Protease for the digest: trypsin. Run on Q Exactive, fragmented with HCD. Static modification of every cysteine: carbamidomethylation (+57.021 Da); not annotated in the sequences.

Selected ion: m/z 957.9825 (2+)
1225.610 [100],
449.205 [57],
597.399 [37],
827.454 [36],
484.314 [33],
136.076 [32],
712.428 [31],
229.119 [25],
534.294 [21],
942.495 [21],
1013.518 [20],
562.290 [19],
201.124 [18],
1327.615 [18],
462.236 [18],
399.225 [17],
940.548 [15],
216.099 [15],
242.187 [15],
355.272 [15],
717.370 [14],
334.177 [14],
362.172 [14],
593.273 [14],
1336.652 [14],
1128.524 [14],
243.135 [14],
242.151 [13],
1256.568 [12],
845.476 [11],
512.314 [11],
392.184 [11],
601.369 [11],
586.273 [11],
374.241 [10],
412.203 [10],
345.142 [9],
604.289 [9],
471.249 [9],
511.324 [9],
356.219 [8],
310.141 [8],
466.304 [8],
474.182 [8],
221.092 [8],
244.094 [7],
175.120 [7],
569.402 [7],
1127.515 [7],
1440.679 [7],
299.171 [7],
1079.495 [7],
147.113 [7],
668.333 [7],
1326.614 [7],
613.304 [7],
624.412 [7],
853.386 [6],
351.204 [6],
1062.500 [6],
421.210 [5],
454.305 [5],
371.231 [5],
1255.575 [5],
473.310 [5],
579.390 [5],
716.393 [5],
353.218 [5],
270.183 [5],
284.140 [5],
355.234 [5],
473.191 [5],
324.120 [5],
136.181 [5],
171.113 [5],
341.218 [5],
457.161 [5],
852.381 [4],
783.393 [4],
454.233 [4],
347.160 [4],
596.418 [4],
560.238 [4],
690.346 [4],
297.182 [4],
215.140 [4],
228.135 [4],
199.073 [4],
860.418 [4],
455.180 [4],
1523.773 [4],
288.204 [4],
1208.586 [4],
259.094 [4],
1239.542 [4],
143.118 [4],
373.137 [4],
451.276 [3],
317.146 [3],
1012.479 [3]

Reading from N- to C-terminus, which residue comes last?
Lysine, symbol K.

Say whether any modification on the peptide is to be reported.
No, none to report.

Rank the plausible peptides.
1. DIYGLQPDAPEDQVNIK [0.99]

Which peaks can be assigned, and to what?
136.076 imm Y
147.113 y1
201.124 a2
229.119 b2
242.187 y2-H2O
299.171 int. GLQ
334.177 int. IYG
373.137 int. EDQ
374.241 y3
392.184 b3
421.210 a4
449.205 b4
454.233 int. LQPD
462.236 int. YGLQ
473.310 y4
534.294 a5
562.290 b5
601.369 y5
613.304 y11^2
668.333 y12-H2O^2
690.346 b6
716.393 y6
942.495 y8
1208.586 y11-NH3
1225.610 y11
1336.652 y12-NH3
1523.773 y14